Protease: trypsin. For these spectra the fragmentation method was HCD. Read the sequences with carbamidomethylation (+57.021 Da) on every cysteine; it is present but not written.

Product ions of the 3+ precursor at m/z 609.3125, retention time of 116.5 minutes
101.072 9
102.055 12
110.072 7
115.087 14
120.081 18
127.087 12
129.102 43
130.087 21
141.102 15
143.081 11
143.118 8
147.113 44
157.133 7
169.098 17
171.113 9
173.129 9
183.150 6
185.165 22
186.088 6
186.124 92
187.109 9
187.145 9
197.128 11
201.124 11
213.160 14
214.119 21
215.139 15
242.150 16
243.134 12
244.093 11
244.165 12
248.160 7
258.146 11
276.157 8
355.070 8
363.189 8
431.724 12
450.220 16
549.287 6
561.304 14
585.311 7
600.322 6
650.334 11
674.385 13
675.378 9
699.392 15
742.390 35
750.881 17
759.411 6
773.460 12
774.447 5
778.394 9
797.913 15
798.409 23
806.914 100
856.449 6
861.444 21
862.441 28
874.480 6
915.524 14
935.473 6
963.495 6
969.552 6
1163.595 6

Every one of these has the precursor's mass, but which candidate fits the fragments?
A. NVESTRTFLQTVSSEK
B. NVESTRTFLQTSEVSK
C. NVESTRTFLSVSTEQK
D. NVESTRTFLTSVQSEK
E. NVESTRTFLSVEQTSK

Select A (NVESTRTFLQTVSSEK).

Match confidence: high, 99%
Ions assigned: 101.072 -> imm. Q | 102.055 -> imm. E | 120.081 -> imm. F | 129.102 -> y1-H2O | 130.087 -> y1-NH3 | 147.113 -> y1 | 169.098 -> int(VS-H2O) | 173.129 -> int(TV-CO) | 186.124 -> a2 | 187.109 -> int(VS) | 201.124 -> int(TV) | 214.119 -> b2 | 242.150 -> int(LQ) | 258.146 -> y2-H2O | 276.157 -> y2 | 363.189 -> y3 | 450.220 -> y4 | 549.287 -> y5 | 561.304 -> y10-H2O 2+ | 650.334 -> y6 | 742.390 -> y13 2+ | 778.394 -> y7 | 797.913 -> y14-H2O 2+ | 798.409 -> y14-NH3 2+ | 806.914 -> y14 2+ | 856.449 -> y15 2+